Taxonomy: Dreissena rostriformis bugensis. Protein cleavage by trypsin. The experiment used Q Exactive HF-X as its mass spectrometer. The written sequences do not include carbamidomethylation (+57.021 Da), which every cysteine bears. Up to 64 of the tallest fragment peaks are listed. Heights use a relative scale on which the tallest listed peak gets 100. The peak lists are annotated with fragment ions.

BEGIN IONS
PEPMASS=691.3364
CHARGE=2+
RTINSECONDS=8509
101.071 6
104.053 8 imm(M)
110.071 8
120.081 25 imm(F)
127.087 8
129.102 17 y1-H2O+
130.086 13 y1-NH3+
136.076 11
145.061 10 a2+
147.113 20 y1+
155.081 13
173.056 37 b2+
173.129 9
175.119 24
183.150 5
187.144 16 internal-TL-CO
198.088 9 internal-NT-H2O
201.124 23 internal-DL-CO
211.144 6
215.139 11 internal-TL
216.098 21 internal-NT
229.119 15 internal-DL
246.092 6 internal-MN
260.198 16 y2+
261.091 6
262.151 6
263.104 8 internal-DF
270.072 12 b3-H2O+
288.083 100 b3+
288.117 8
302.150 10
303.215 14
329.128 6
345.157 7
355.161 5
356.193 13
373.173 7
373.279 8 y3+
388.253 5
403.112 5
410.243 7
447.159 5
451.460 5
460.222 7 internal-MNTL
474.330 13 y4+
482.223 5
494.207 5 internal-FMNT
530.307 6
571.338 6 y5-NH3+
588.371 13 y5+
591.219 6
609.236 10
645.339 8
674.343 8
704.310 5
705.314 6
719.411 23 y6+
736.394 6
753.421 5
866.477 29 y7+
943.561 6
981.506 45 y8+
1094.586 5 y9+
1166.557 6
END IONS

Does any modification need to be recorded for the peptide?
No, none.

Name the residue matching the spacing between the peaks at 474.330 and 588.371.
Difference 114.041, in line with asparagine (N) (residue mass 114.043).

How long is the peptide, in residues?
Residues: 12.

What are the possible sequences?
DGDLDFMNTLIK [99%]